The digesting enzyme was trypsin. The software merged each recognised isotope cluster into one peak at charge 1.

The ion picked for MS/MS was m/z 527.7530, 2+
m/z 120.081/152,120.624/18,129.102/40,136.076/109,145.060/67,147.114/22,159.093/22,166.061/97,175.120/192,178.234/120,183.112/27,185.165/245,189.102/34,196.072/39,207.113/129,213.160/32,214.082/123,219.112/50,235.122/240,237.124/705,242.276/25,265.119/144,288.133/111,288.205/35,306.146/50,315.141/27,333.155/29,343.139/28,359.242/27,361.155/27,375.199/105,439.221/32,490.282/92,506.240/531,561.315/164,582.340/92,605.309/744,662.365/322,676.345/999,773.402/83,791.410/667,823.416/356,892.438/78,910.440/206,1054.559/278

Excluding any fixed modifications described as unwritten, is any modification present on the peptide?
No, none.

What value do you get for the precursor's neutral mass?
1053.491 Da, obtained as 2 × (m/z − 1.00728).

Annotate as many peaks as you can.
120.081 → immonium F
145.060 → b2
175.120 → y1
214.082 → b3-18
219.112 → int FA
288.133 → int SFA-18
306.146 → int SFA
361.155 → b4-18
375.199 → y3
506.240 → y4
605.309 → y5
676.345 → y6
823.416 → y7
892.438 → y8-18
910.440 → y8

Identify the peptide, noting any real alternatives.
GSSFAVMAER, probability 99%

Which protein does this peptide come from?
Uncharacterized protein LOC118261877 (LOC118261877, A0A9R0E1E9, Spodoptera frugiperda), residues 3157 to 3166; the same sequence is also encoded elsewhere (other genes: 2).

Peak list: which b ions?
b2.

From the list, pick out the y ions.
y1, y3, y4, y5, y6, y7 and y8.

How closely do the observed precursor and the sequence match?
Calc. m/z 527.7529, error +0.1 ppm.